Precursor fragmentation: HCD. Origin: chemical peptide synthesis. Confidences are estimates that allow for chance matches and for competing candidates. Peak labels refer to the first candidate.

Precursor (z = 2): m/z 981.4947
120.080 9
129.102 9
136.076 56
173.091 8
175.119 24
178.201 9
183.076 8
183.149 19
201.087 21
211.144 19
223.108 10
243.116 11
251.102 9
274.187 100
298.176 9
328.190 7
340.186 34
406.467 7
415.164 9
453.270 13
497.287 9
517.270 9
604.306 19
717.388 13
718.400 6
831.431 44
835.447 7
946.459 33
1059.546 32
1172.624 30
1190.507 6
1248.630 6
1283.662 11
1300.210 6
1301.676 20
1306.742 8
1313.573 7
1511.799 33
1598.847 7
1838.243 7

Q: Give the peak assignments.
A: 136.076: imm Y, 173.091: a2, 175.119: y1, 183.076: b2-H2O, 183.149: internal-PL-CO, 201.087: b2, 211.144: internal-PL, 223.108: internal-YS-CO, 251.102: internal-YS, 274.187: y2, 298.176: internal-SPL, 340.186: internal-PLE, 453.270: internal-PLEL, 517.270: y5, 604.306: y6, 717.388: y7, 831.431: y8, 946.459: y9, 1059.546: y10, 1172.624: y11, 1283.662: y12-H2O, 1301.676: y12, 1511.799: y14, 1598.847: y15

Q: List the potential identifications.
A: EAYSPLELLDNLSGADVR (firm)

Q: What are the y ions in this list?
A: y1, y2, y5, y6, y7, y8, y9, y10, y11, y12, y14 and y15.

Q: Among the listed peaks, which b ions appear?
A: b2.